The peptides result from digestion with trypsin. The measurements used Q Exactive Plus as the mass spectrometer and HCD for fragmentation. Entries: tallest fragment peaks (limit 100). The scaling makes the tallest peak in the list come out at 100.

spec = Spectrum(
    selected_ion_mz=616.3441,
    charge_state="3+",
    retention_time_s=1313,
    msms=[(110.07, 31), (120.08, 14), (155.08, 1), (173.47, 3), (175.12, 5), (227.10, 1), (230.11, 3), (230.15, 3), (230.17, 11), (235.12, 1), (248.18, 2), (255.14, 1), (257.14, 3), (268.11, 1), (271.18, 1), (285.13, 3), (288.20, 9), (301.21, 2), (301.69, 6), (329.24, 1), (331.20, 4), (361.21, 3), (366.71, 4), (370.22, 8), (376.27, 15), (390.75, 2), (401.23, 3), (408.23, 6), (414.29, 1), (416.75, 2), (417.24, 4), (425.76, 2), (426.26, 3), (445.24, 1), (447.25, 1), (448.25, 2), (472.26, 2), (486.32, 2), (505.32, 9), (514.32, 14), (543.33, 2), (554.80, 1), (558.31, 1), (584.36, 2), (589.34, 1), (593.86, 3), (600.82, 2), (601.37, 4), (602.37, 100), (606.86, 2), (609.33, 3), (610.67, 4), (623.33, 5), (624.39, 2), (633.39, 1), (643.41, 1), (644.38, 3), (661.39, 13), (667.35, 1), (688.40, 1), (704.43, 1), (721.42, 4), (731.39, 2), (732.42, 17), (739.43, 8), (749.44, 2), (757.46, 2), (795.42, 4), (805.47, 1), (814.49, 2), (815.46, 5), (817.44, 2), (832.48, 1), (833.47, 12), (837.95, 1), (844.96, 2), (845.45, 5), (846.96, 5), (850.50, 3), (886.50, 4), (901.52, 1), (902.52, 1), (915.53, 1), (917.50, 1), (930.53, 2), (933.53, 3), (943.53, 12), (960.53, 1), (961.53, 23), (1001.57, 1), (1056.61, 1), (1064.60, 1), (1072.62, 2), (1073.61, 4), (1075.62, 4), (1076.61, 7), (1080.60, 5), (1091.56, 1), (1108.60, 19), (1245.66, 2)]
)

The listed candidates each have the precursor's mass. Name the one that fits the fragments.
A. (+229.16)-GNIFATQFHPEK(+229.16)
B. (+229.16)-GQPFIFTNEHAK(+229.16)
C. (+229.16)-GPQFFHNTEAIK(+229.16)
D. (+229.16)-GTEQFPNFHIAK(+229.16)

Candidate A.

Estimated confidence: 0.99
Peak annotations:
110.07 → imm(H)
120.08 → imm(F)
227.10 → int(PE)
230.11 → int(TQ)
230.17 → cleaved tag
235.12 → int(HP)
257.14 → int(FH-CO)
285.13 → int(FH)
301.69 → y3(2+)
361.21 → y4-H2O(2+)
370.22 → y4(2+)
376.27 → y1
401.23 → b2
445.24 → y9(3+)
486.32 → a3
505.32 → y2
514.32 → b3
558.31 → y7(2+)
584.36 → y3-H2O
602.37 → y3
610.67 → parent-NH3(3+)
623.33 → b9(2+)
633.39 → a4
661.39 → b4
667.35 → y9(2+)
704.43 → a5
721.42 → y4-H2O
732.42 → b5
739.43 → y4
805.47 → a6
815.46 → b6-H2O
833.47 → b6
886.50 → y5
933.53 → a7
943.53 → b7-H2O
961.53 → b7
1080.60 → a8
1091.56 → b8-NH3
1108.60 → b8
1245.66 → b9